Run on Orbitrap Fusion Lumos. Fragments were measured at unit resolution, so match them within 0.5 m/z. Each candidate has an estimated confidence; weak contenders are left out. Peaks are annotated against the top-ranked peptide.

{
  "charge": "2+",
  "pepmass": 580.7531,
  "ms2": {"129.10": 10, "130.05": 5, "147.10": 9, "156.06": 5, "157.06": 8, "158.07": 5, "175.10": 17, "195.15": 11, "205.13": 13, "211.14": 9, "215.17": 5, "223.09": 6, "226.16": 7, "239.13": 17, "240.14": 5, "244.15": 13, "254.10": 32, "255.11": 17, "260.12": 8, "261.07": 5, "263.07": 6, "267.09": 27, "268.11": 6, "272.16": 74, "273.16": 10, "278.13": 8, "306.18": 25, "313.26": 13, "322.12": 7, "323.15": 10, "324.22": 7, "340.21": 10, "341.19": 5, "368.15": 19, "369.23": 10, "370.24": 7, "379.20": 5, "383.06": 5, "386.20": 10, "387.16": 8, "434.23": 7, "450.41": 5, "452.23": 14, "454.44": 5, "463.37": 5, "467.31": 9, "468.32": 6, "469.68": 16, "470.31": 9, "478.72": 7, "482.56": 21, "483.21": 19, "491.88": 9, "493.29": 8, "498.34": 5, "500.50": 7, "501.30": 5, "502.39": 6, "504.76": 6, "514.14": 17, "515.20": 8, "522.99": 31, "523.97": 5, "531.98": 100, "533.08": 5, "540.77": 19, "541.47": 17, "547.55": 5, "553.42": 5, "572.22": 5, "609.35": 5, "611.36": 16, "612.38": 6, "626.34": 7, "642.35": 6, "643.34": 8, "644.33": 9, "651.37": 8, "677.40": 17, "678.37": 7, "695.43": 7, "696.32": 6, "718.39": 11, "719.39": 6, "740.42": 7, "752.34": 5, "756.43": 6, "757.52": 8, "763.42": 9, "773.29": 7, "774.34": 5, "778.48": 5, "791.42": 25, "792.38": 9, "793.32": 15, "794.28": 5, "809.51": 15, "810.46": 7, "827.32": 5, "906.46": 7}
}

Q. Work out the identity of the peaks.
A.
  175.10 y1
  272.16 y2
  254.10 b2
  157.06 y1-H2O
  906.46 y7-H3PO4
  791.42 b6-H3PO4
  129.10 a1
  226.16 a2
  531.98 parent-H3PO4^2

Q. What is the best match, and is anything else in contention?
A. RPKY(+79.97)S(+79.97)PPR [very strong]

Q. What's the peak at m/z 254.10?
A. Assignment for m/z 254.10: b2, i.e. the first 2 residues (RP), charge 1+.

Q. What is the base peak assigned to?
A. The signal at m/z 531.98 is annotated parent-H3PO4^2: the whole peptide after loss of phosphoric acid.

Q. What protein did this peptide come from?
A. E3 ubiquitin-protein ligase TRIP12 (Trip12, G5E870), residues 1045 to 1052.